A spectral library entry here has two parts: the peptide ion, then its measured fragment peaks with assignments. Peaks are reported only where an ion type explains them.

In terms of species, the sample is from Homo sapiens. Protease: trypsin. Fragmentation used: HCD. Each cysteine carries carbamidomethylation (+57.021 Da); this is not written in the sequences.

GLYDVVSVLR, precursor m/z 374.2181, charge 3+
136.08 <187> "Y immonium"
143.12 <254> "a2"
158.09 <49> "y1-NH3"
159.11 <140> "int. VS-CO"
171.11 <77> "b2"
175.12 <257> "y1"
187.11 <113> "int. VS"
215.10 <33> "int. DV"
251.10 <52> "int. YD-CO"
271.18 <140> "y2-NH3"
279.10 <180> "int. YD"
288.20 <254> "y2"
300.19 <17> "int. SVL"
334.18 <28> "b3"
370.25 <12> "y3-NH3"
378.17 <29> "int. YDV"
387.27 <128> "y3"
392.18 <30> "int. LYD"
449.20 <83> "b4"
456.30 <29> "y4-H2O"
457.28 <34> "y4-NH3"
474.31 <999> "y4"
520.28 <59> "a5"
530.26 <26> "b5-H2O"
548.27 <49> "b5"
555.36 <30> "y5-H2O"
573.38 <119> "y5"
654.43 <32> "y6-H2O"
672.44 <70> "y6"
769.46 <11> "y7-H2O"
787.47 <26> "y7"
Assignment confidence: 0.99